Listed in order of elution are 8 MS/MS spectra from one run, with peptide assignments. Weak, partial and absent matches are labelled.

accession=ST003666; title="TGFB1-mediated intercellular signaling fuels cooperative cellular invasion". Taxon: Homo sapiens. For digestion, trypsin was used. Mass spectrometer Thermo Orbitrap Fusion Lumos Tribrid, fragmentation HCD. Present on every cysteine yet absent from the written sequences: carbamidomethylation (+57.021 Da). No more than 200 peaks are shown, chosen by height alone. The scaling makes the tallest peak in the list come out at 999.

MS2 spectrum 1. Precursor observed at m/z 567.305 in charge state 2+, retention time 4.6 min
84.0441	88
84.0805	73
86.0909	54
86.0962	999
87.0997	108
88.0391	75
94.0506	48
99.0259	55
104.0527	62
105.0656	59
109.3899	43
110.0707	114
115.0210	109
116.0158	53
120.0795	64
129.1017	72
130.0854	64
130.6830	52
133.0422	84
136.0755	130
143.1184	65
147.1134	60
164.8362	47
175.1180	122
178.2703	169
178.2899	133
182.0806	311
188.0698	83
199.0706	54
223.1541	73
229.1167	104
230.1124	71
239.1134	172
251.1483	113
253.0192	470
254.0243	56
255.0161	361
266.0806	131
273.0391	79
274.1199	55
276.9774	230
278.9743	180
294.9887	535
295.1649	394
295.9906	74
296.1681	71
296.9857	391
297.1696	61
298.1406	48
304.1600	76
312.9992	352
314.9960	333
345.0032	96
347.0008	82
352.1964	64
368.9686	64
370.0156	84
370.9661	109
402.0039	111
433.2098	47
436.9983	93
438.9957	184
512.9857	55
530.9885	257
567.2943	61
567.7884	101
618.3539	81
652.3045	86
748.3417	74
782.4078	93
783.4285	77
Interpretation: THLHVIEER
Confidence: 45%
Measured neutral mass: 1132.595 Da
Peak identities: 86.10: L/I immonium, 239.11: b2, 175.12: y1, 110.07: H immonium, 87.10: L/I immonium 13C, 782.41: y6, 84.04: E-H2O immonium, 304.16: y2, 352.20: b3

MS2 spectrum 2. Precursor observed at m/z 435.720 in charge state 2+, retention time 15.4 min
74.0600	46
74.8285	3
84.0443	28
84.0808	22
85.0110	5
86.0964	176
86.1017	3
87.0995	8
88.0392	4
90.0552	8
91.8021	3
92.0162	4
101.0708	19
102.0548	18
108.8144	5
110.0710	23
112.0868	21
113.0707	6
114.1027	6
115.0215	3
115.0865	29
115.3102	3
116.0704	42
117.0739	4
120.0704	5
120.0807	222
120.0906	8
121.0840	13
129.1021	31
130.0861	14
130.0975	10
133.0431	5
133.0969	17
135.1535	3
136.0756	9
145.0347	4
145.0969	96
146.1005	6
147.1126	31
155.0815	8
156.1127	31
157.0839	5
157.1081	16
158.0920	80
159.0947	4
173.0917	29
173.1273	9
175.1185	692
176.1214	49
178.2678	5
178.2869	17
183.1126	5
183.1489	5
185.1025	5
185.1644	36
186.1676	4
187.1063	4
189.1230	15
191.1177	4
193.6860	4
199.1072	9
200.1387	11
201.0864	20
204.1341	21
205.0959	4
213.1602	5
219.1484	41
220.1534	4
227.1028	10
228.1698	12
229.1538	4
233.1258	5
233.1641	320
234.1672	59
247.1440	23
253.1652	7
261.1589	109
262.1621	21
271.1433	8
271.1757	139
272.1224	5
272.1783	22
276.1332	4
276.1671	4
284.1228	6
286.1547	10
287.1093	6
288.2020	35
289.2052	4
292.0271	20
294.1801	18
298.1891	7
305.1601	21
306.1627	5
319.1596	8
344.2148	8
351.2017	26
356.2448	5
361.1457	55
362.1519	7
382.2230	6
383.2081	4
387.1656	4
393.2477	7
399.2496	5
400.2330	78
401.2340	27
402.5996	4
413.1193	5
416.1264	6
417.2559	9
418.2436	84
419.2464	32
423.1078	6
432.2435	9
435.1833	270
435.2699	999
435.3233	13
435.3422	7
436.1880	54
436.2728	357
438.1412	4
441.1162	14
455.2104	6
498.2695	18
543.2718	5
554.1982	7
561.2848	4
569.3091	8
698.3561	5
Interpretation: TAEAFGFK
Confidence: 90%
Chemical formula: C41H59N9O12 | Calculated monoisotopic mass: 869.4283 Da | Explained intensity: 12% | Bond coverage: 6 of 7 | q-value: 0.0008 | Measured neutral mass: 869.425 Da
Peak identities: 120.08: F immonium, 145.10: a2, 74.06: a1, 129.10: y1-H2O, 147.11: y1, 173.09: b2, 84.04: E-H2O immonium, 351.20: y3, 84.08: K-NH3 immonium, 102.05: E immonium, 498.27: y4, 294.18: y2, 130.09: y1-NH3, 121.08: F immonium 13C, 569.31: y5, 155.08: b2-H2O, 284.12: b3-H2O, 146.10: a2 13C

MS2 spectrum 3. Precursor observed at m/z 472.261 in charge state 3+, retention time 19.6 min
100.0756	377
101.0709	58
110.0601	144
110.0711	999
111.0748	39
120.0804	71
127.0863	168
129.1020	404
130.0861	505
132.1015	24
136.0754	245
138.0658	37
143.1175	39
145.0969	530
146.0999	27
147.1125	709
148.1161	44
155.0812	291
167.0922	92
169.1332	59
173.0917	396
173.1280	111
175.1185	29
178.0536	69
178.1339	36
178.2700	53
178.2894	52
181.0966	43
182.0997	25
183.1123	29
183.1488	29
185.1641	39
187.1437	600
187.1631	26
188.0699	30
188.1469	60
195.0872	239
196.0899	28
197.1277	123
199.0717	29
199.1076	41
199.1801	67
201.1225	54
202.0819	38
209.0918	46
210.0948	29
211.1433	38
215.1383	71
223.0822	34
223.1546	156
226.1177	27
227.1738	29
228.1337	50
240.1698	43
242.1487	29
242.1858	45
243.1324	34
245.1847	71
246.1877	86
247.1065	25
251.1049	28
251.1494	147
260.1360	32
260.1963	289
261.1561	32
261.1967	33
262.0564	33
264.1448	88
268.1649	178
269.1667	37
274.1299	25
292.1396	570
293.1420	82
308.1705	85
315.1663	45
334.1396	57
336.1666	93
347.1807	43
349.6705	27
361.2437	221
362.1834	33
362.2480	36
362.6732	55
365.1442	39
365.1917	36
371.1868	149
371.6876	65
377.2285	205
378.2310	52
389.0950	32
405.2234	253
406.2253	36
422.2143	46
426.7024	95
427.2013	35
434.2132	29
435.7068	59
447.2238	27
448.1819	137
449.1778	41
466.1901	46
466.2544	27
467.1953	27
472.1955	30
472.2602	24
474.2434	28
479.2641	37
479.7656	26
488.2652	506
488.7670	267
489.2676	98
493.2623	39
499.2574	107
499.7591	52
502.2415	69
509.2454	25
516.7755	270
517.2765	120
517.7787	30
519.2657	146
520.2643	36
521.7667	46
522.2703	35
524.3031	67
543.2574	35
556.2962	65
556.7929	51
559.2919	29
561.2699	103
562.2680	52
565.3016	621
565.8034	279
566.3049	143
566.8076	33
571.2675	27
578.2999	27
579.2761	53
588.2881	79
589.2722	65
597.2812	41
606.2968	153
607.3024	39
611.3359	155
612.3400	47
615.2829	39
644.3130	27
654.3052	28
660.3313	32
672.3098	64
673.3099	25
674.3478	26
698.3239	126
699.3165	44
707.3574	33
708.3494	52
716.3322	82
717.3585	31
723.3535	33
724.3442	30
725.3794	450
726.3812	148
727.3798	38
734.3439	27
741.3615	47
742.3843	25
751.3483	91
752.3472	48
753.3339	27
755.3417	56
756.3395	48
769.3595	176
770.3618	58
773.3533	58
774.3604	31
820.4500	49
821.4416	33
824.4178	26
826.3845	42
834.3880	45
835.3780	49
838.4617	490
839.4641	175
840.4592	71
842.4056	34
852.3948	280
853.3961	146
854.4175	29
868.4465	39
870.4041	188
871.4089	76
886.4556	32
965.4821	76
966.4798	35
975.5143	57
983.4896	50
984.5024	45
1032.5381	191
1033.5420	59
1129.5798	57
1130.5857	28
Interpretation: ATIPGHLNSYTIK
Confidence: 99%
Chemical formula: C64H103N17O19 | Calculated monoisotopic mass: 1413.7616 Da | Explained intensity: 64% | Bond coverage: 11 of 12 | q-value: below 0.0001 | Measured neutral mass: 1413.761 Da
Peak identities: 110.07: H immonium, 147.11: y1, 565.30: y10++, 187.14: internal TI-CO, 292.14: internal PGH, 145.10: a2, 488.27: y8++, 130.09: y1-NH3, 838.46: y7, 725.38: y6, 129.10: y1-H2O, 173.09: b2, 155.08: b2-H2O, 260.20: y2, 565.80: y10++ 13C, 516.78: y9++, 488.77: y8++ 13C, 405.22: internal IPGH, 136.08: Y immonium, 195.09: internal GH, 361.24: y3, 1032.54: y9, 268.16: b3-H2O, 839.46: y7 13C, 223.15: internal HL-CO, 611.34: y5, 606.30: internal PGHLNS, 726.38: y6 13C, 251.15: internal HL, 519.27: internal PGHLN, 566.30: y10++ 13C2, 197.13: internal TI-H2O, 517.28: y9++ 13C, 489.27: y8++ 13C2, 167.09: internal GH-CO, 308.17: internal GHL, 293.14: internal PGH 13C, 215.14: internal TI, 524.30: y4, 556.30: y10-H2O++, 188.15: internal TI-CO 13C, 1033.54: y9 13C, 975.51: y8, 708.35: y6-NH3, 556.79: y10-H2O++ 13C, 228.13: internal LN, 820.45: y7-H2O, 612.34: y5 13C, 422.21: internal GHLN, 466.19: internal NSYT, 315.17: internal LNS, 242.19: y2-H2O, 148.12: y1 13C, 365.14: internal NSY, 111.07: H immonium 13C, 607.30: internal PGHLNS 13C, 202.08: internal NS, 727.38: y6 13C2, 211.14: internal IP, 269.17: b3-H2O 13C, 479.26: y8-H2O++, 365.19: internal HLN, 520.26: internal PGHLN 13C, 362.25: y3 13C, 406.23: internal IPGH 13C, 261.20: y2 13C, 566.81: y10++ 13C3, 821.44: y7-NH3, 517.78: y9++ 13C2, 183.15: internal IP-CO, 559.29: b6-H2O, 196.09: internal GH 13C, 466.25: parent-H2O+++, 467.20: internal NSYT 13C, 146.10: a2 13C, 479.77: y8-H2O++ 13C, 472.26: parent+++

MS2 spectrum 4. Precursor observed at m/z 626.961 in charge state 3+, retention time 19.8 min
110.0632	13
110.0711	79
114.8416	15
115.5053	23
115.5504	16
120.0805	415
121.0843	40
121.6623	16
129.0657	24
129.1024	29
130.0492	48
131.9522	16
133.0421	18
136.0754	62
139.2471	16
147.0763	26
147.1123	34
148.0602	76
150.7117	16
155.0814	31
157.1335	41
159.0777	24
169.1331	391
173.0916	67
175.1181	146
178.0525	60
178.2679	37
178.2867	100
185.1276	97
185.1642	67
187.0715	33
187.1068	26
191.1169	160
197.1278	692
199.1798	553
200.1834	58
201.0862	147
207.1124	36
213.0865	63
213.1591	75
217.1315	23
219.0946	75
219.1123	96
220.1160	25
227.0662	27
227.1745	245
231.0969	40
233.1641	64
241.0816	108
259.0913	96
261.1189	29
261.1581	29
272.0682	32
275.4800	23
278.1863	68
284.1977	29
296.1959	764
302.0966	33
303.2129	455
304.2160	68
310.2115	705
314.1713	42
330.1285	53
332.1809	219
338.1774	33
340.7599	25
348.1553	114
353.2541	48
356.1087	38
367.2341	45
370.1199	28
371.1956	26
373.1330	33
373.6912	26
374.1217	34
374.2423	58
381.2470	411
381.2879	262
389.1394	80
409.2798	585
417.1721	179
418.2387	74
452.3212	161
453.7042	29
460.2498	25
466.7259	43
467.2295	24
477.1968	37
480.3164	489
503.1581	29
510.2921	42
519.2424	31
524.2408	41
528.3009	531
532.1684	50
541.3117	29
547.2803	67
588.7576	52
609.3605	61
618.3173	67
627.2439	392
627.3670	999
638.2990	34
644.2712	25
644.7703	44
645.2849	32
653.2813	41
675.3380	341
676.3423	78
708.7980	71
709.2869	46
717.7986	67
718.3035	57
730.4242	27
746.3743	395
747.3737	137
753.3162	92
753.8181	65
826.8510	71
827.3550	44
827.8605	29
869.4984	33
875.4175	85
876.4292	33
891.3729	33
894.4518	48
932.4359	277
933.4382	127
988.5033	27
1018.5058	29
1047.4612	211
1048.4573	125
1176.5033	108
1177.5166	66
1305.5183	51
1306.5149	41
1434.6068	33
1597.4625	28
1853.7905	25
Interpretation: LLFAEEEDGEAGAEDKR
Confidence: 99%
Chemical formula: C79H123N21O32 | Calculated monoisotopic mass: 1877.8643 Da | Explained intensity: 34% | Bond coverage: 15 of 16 | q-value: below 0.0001 | Measured neutral mass: 1877.861 Da
Peak identities: 199.18: a2, 303.21: y2, 120.08: F immonium, 746.37: y7, 675.34: y6, 932.44: y9, 227.17: b2, 1047.46: y10, 175.12: y1, 747.37: y7 13C, 933.44: y9 13C, 1048.46: y10 13C, 348.16: internal FAE, 1176.50: y11, 753.32: y14++, 875.42: y8, 676.34: y6 13C, 418.24: y3, 708.80: y13-H2O++, 826.85: y15++, 304.22: y2 13C, 618.32: y5, 717.80: y13++, 547.28: y4, 1177.52: y11 13C, 753.82: y14++ 13C, 374.24: b3, 200.18: a2 13C, 718.30: y13++ 13C, 330.13: internal AEE, 588.76: y11++, 709.29: y13-NH3++, 644.77: y12-NH3++, 827.36: y15++ 13C, 466.73: y9++, 524.24: y10++, 653.28: y12++, 121.08: F immonium 13C, 477.20: internal FAEE, 302.10: internal EDG, 373.13: internal DGEA, 827.86: y15++ 13C2, 503.16: internal EEED, 373.69: y7++, 644.27: y12-H2O++, 467.23: y9++ 13C

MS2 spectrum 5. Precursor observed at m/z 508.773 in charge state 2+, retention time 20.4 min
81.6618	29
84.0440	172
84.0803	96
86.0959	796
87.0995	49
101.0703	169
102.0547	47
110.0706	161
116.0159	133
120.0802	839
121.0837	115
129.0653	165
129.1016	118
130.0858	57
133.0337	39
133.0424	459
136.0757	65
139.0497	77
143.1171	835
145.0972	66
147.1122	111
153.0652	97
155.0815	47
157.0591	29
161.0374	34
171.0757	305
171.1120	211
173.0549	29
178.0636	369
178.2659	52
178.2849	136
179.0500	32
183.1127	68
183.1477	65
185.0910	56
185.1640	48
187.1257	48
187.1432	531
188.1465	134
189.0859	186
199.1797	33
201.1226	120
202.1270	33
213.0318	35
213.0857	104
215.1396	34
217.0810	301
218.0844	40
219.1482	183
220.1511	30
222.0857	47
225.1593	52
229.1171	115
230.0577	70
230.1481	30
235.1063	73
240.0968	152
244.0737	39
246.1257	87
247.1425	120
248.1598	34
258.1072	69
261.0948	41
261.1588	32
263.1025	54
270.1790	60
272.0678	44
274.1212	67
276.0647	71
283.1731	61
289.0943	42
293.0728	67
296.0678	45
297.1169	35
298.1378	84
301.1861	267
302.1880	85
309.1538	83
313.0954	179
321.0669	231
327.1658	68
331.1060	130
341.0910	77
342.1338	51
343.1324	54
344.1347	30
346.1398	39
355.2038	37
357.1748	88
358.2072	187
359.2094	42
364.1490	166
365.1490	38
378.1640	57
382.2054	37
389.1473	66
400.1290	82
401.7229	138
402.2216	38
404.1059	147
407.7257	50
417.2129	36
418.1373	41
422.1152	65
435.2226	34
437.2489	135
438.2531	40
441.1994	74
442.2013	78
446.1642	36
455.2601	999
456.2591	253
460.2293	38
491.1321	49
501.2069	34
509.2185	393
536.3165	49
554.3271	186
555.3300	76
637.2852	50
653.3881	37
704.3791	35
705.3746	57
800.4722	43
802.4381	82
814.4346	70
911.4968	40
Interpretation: TDFVVPGPGK
Confidence: 99%
Chemical formula: C47H73N11O14 | Calculated monoisotopic mass: 1015.5338 Da | Explained intensity: 29% | Bond coverage: 7 of 9 | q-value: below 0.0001 | Measured neutral mass: 1015.531 Da
Peak identities: 455.26: y5, 120.08: F immonium, 217.08: b2, 301.19: y3, 456.26: y5 13C, 358.21: y4, 189.09: a2, 554.33: y6, 364.15: b3, 129.10: y1-H2O, 121.08: F immonium 13C, 147.11: y1, 84.08: K-NH3 immonium, 302.19: y3 13C, 309.15: internal PGPG, 555.33: y6 13C, 283.17: y3-H2O, 130.09: y1-NH3, 359.21: y4 13C, 218.08: b2 13C, 346.14: b3-H2O, 365.15: b3 13C

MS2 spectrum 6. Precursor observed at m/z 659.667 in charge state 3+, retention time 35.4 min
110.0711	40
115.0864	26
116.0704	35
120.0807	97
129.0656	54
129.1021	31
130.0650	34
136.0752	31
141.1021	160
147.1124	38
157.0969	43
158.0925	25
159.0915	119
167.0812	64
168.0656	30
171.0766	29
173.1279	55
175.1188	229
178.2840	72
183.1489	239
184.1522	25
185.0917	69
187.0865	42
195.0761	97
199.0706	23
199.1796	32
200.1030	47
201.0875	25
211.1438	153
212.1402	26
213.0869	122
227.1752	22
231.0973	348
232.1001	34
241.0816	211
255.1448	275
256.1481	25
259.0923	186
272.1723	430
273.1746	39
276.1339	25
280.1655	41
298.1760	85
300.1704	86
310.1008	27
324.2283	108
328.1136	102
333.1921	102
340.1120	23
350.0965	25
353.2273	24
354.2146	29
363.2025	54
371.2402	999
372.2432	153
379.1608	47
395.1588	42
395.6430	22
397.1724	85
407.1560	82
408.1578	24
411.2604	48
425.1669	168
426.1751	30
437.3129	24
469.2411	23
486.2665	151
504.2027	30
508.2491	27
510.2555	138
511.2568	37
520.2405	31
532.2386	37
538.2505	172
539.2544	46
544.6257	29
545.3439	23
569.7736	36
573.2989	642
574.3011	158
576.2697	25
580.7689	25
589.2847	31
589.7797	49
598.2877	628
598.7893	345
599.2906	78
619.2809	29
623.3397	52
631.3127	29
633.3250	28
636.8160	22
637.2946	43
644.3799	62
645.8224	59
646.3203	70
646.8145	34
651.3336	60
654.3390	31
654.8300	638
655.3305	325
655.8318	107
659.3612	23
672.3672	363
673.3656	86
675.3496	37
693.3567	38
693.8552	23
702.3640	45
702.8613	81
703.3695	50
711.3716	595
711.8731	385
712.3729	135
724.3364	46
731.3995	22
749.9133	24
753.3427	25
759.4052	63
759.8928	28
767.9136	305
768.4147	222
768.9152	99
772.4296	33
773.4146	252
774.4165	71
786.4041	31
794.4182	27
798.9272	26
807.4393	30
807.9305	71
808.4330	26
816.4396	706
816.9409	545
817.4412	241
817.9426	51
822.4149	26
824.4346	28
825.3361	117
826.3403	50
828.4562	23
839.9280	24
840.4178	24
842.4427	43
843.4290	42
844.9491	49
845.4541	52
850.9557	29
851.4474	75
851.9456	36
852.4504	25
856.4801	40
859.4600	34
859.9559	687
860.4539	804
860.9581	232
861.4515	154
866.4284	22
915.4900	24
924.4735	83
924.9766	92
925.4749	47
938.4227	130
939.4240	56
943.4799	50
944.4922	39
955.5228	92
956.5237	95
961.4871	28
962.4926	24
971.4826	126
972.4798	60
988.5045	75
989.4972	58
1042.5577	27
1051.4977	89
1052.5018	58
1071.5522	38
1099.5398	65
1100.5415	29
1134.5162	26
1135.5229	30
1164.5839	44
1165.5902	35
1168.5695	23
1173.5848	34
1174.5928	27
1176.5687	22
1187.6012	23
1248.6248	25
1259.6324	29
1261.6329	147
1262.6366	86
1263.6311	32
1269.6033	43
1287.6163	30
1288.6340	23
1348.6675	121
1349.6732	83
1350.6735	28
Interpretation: unknown
Measured neutral mass: 1975.979 Da

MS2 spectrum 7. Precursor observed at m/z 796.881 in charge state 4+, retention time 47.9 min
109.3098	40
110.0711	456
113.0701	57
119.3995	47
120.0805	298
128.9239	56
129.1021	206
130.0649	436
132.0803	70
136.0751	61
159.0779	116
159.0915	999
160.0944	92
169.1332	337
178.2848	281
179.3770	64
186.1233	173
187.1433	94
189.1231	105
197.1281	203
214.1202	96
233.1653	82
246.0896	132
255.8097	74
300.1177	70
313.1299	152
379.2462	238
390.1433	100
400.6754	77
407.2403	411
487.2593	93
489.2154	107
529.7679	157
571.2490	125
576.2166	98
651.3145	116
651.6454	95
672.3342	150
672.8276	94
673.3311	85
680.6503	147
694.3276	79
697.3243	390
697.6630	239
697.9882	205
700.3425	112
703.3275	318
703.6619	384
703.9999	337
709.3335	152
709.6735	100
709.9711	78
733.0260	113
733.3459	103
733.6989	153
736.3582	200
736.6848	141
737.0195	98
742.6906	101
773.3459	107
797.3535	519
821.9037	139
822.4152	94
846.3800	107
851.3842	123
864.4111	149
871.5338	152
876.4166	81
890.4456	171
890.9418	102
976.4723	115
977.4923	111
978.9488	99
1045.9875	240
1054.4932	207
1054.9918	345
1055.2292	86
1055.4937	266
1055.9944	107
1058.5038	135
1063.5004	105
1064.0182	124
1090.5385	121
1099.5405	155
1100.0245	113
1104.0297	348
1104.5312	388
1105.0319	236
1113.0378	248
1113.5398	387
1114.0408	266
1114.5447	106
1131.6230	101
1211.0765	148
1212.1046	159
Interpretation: LGVHPLSCHGWVLGEHGDSSVPVWSGMNVA
Confidence: 90%
Chemical formula: C141H210N40O41S2 | Calculated monoisotopic mass: 3183.5019 Da | Explained intensity: 43% | Bond coverage: 10 of 29 | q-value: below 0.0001 | Measured neutral mass: 3183.495 Da
Peak identities: 159.09: W immonium, 110.07: H immonium, 407.24: b4, 1104.53: b21-H2O++ 13C, 1113.54: b21++ 13C, 1104.03: b21-H2O++, 1054.99: y20-H2O++, 1055.49: y20-H2O++ 13C, 1114.04: b21++ 13C2, 1113.04: b21++, 379.25: a4, 1105.03: b21-H2O++ 13C2, 1054.49: b20-H2O++, 890.45: b16++, 529.77: b10++, 709.33: b20+++, 672.33: b12++, 1211.08: b23++, 821.90: b15++, 1058.50: b10, 1064.02: y20++, 651.31: b18+++, 976.47: b18++, 846.38: y8-NH3, 1055.99: y20-H2O++ 13C2, 1114.54: b21++ 13C3, 1063.50: b20++, 189.12: y2, 890.94: b16++ 13C, 390.14: internal SGMN, 709.67: b20+++ 13C, 651.65: b18+++ 13C, 160.09: W immonium 13C

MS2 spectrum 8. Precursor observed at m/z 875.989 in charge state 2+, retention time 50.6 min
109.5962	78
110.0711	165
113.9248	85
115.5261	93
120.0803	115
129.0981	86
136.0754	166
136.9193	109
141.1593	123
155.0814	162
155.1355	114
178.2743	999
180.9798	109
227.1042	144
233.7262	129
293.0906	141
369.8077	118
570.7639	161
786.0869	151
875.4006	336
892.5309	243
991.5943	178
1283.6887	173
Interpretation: LTPGVEYVYTIQVLR
Confidence: 60%
Measured neutral mass: 1749.963 Da
Peak identities: 892.53: y7, 991.59: y8, 1283.69: y10, 136.08: Y immonium